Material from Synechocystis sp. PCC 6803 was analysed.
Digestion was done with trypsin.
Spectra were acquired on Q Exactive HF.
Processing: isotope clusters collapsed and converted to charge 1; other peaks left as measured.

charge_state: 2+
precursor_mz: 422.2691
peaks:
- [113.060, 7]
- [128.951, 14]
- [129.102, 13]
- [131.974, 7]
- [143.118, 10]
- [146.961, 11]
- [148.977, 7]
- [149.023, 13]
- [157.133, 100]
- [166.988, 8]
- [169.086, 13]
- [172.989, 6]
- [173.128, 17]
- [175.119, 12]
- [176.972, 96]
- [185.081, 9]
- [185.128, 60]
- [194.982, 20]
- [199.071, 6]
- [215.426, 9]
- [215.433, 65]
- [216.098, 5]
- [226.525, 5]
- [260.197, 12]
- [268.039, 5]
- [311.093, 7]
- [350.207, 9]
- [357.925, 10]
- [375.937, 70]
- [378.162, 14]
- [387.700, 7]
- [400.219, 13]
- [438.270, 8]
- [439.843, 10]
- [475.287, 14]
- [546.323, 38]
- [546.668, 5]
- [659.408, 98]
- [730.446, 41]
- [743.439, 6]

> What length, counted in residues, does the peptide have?
8 residues long.

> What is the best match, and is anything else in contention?
- LALANTLK (confidence 0.99)

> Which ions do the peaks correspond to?
- 129.102: y_1-H2O+
- 157.133: a_2+
- 185.128: b_2+
- 216.098: internal NT
- 260.197: y_2+
- 400.219: internal LANT
- 475.287: y_4+
- 546.323: y_5+
- 659.408: y_6+
- 730.446: y_7+

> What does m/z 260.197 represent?
At m/z 260.197: y_2+, corresponding to the last 2 residues (LK), charge 1+.

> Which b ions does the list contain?
b2.

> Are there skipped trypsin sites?
None.

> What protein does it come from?
Uncharacterized protein sll1526 (sll1526, P74360), residues 26 to 33.